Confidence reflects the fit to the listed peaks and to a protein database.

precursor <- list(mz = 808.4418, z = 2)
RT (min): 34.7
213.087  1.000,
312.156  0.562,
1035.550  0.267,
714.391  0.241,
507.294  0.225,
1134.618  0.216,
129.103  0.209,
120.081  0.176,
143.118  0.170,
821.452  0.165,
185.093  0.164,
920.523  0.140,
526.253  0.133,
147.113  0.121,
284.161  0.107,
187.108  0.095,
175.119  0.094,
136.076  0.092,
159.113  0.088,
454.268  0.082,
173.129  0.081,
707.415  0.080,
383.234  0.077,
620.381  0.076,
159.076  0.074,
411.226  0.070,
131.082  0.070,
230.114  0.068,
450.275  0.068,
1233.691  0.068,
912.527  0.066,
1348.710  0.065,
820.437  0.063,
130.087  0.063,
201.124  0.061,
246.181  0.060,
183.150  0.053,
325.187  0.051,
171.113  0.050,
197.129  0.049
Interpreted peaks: 147.11 y1, 246.18 y2, 450.28 y4, 507.29 y5, 620.38 y6, 707.42 y7, 821.45 y8, 411.23 y8^2, 920.52 y9, 1035.55 y10, 1134.62 y11, 1233.69 y12, 1348.71 y13, 171.11 b2, 129.10 y1-H2O, 130.09 y1-NH3, 714.39 y14-H2O^2, 143.12 a2, 173.13 int SI-CO, 185.09 int PD-CO, 201.12 int SI, 213.09 int PD, 312.16 int PDV, 526.25 int PDVVD, 120.08 F immonium
Match: GLPDVVDVNSIGGFVK
ID confidence: confident
Other possibilities: none found
Chemical formula: C73H118N18O23 | Calculated monoisotopic mass: 1614.8617 Da | Explained intensity: 80% | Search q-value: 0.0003 | Species: Nitrospira moscoviensis | Neutral mass: 1614.869 Da | Order taken from the database: G1-L2, G13-F14

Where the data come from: The origin of the sample is Nitrospira moscoviensis. Conditions of this sample: strain: M-1; genome: NZ_CP011801.1; material: cells; medium: NOB mineral salts medium with nitrite; setting: membrane bioreactor, steady state; extract: membrane protein fraction (DDM solubilised). The peptides come from proteins digested with trypsin. Analysis was carried out on Q Exactive.